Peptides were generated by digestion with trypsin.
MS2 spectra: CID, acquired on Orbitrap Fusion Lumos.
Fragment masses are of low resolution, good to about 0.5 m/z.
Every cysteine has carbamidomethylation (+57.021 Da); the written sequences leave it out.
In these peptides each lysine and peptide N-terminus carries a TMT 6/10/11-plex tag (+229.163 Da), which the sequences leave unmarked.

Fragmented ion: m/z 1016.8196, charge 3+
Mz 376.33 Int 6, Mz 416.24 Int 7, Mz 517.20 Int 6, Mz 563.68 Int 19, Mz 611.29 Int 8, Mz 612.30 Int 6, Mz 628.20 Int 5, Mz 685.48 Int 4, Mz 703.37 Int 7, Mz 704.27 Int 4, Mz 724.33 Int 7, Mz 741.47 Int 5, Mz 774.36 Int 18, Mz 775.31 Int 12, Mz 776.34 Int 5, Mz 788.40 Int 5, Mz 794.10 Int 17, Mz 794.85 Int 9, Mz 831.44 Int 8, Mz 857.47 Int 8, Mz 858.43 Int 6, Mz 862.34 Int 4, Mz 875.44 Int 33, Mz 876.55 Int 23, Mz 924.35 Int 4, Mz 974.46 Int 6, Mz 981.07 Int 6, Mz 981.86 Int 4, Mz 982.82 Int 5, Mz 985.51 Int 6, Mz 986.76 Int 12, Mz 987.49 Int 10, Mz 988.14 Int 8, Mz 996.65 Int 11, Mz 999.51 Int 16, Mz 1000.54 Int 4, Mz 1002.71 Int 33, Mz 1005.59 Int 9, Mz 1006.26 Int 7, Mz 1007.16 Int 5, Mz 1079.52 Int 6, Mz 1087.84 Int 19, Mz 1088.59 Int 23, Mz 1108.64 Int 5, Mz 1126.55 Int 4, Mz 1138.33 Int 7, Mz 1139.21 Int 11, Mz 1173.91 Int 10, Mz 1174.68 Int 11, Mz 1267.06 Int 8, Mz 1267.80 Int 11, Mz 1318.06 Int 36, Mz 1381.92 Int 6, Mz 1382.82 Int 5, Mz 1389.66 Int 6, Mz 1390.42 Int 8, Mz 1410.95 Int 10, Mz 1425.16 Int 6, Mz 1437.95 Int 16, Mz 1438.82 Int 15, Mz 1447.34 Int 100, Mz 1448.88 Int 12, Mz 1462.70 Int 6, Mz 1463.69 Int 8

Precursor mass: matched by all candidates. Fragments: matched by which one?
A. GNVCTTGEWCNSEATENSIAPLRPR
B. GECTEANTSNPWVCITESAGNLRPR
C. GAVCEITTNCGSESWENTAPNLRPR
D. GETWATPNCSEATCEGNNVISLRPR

GETWATPNCSEATCEGNNVISLRPR, listed as D. The b and y ion matches total 4 for A, 5 for B, 5 for C and 18 for D.

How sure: almost certain
Labelled peaks:
b2	416.24
b3	517.20
y10^2+	563.68
y5-17	611.29
b4-18	685.48
b4	703.37
y6	741.47
b5	774.36
y14^2+	794.10
b6-18	857.47
b6	875.44
b6 isotope	876.55
y19^2+	1087.84
y10-17	1108.64
y20^2+	1138.33
y21^2+	1173.91
y24^2+	1381.92
b24^2+	1437.95
b11	1462.70